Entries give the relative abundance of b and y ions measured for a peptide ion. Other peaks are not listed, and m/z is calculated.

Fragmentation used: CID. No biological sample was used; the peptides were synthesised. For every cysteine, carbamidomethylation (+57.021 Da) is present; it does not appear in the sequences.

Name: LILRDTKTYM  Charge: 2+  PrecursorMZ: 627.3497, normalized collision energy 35
227.1754 5 b2
313.1216 22 y2
340.2595 1 b3
414.1693 5 y3
420.7687 5 b7(2+)
457.7237 2 y7(2+)
471.2926 27 b8(2+)
496.3606 7 b4
514.2657 13 y8(2+)
542.2643 4 y4
552.8242 31 b9(2+)
570.8077 7 y9(2+)
611.3875 34 b5
643.3120 18 y5
712.4352 13 b6
758.3389 3 y6
840.5302 100 b7
914.4400 4 y7
941.5778 25 b8
1027.5240 11 y8
1104.6411 2 b9

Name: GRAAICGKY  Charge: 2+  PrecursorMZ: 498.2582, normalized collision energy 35
182.0812 10 y1
214.1299 4 b2
285.1670 2 b3
310.1761 8 y2
343.6738 1 b7(2+)
356.2041 12 b4
367.1976 11 y3
407.7213 13 b8(2+)
469.2881 74 b5
527.2283 13 y4
629.3188 78 b6
640.3123 3 y5
686.3403 100 b7
711.3494 2 y6
782.3865 5 y7
814.4352 30 b8

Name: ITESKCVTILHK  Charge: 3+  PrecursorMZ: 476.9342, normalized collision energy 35
142.5895 3 y2(2+)
215.1390 13 b2
284.1717 2 y2
306.1974 3 y5(2+)
397.2558 7 y3
409.7075 1 b7(2+)
435.7469 3 y7(2+)
460.2313 4 b8(2+)
499.7944 3 y8(2+)
510.3398 8 y4
543.3104 11 y9(2+)
607.8317 93 y10(2+)
611.3875 11 y5
641.8448 8 b11(2+)
658.3556 100 y11(2+)
710.4559 1 y6
719.3392 2 b6
818.4077 2 b7
870.4866 2 y7
919.4553 2 b8

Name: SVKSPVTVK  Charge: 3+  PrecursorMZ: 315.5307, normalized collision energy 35
147.1128 4 y1
174.1181 4 y3(2+)
187.1077 10 b2
201.6210 1 b4(2+)
246.1812 4 y2
250.1474 21 b5(2+)
272.1787 3 y5(2+)
299.6816 26 b6(2+)
347.2289 100 y3
350.2054 3 b7(2+)
379.7422 43 y7(2+)
402.2347 2 b4
429.2764 2 y8(2+)
446.2973 3 y4
499.2875 19 b5
598.3559 2 b6

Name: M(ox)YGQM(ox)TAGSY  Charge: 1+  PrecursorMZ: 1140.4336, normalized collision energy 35
368.1275 3 b3
397.1718 3 y4
496.1860 22 b4
498.2195 9 y5
643.2214 46 b5
645.2549 40 y6
744.2691 34 b6
773.3134 18 y7
815.3062 100 b7
830.3349 37 y8
872.3277 41 b8
959.3597 99 b9
993.3982 7 y9

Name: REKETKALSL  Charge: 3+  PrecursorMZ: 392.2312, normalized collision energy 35
132.1019 10 y1
219.1339 10 y2
272.1479 5 b4(2+)
286.1510 4 b2
322.6718 1 b5(2+)
386.7192 65 b6(2+)
414.2459 12 b3
422.2378 3 b7(2+)
445.2713 2 y8(2+)
478.7798 27 b8(2+)
522.2958 100 b9(2+)
531.3501 26 y5
543.2885 1 b4
632.3978 5 y6

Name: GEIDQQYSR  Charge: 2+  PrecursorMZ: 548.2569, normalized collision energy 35
175.1190 5 y1
187.0713 10 b2
262.1510 27 y2
277.1401 2 y4(2+)
300.1554 12 b3
341.1694 3 y5(2+)
398.6828 1 y6(2+)
415.1823 13 b4
425.2143 35 y3
455.2249 100 y7(2+)
519.7462 6 y8(2+)
553.2729 4 y4
671.2995 15 b6
681.3315 27 y5
796.3584 71 y6
834.3629 15 b7
909.4424 23 y7
921.3948 4 b8

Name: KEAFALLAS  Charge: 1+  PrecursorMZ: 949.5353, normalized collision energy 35
403.2551 2 y4
474.2922 1 y5
476.2504 2 b4
547.2875 5 b5
660.3715 20 b6
773.4556 61 b7
844.4927 100 b8

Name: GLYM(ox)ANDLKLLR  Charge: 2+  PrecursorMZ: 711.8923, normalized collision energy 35
288.2030 7 y2
334.1761 7 b3
401.2871 17 y3
481.2115 7 b4
529.3820 13 y4
545.3079 23 y9(2+)
552.2487 3 b5
568.2944 3 b10(2+)
624.8365 10 b11(2+)
626.8395 100 y10(2+)
642.4661 30 y5
666.2916 7 b6
683.3816 33 y11(2+)
757.4930 13 y6
781.3185 10 b7
871.5359 33 y7
894.4026 7 b8
942.5731 40 y8
1089.6085 10 y9
1135.5817 7 b10
1248.6656 10 b11

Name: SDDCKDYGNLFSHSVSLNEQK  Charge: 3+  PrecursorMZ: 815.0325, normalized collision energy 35
259.6321 4 y4(2+)
275.1714 13 y2
316.1741 1 y5(2+)
318.0932 7 b3
404.2140 8 y3
409.2243 1 y7(2+)
478.1238 15 b4
518.2569 18 y4
521.2698 27 y9(2+)
528.1904 6 b9(2+)
564.7858 17 y10(2+)
584.7324 7 b10(2+)
606.2188 11 b5
631.3409 23 y5
638.3200 31 y11(2+)
658.2666 7 b11(2+)
694.8621 17 y12(2+)
701.7827 11 b12(2+)
718.3730 76 y6
721.2457 41 b6
751.8835 14 y13(2+)
770.3121 41 b13(2+)
780.3943 32 y14(2+)
817.4414 8 y7
861.9259 92 y15(2+)
863.3623 30 b15(2+)
884.3091 17 b7
904.4734 94 y8
906.8783 21 b16(2+)
919.4394 100 y16(2+)
941.3306 7 b8
963.4203 28 b17(2+)
983.4869 51 y17(2+)
1020.4418 28 b18(2+)
1041.5323 38 y9
1055.3734 15 b9
1063.5022 20 y18(2+)
1084.9631 90 b19(2+)
1121.0156 6 y19(2+)
1128.5643 48 y10
1148.9924 41 b20(2+)
1168.4575 25 b10
1275.6328 14 y11
1315.5260 15 b11
1402.5580 11 b12
1725.7173 4 b15

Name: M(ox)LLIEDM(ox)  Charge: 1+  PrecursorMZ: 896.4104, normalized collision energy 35
261.1267 14 b2
281.0802 14 y2
374.2108 100 b3
410.1228 18 y3
487.2949 71 b4
523.2068 71 y4
616.3375 67 b5
636.2909 49 y5
731.3644 90 b6
749.3749 4 y6

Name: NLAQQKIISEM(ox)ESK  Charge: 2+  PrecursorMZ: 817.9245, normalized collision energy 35
234.1448 4 y2
299.1714 14 b3
363.1874 43 y3
427.2299 8 b4
455.2794 2 b8(2+)
476.7364 3 y8(2+)
510.2228 24 y4
540.7839 4 y9(2+)
555.2885 24 b5
563.3168 2 b10(2+)
604.8132 4 y10(2+)
636.8345 28 b11(2+)
639.2654 9 y5
668.8425 21 y11(2+)
683.3835 15 b6
701.3558 1 b12(2+)
704.3610 71 y12(2+)
726.2974 100 y6
744.8718 8 b13(2+)
760.9031 16 y13(2+)
796.4676 51 b7
839.3815 66 y7
909.5516 83 b8
952.4656 51 y8
996.5837 9 b9
1080.5605 43 y9
1125.6262 17 b10
1208.6191 29 y10
1272.6616 30 b11
1336.6777 12 y11
1401.7042 15 b12
1407.7148 11 y12
1488.7363 9 b13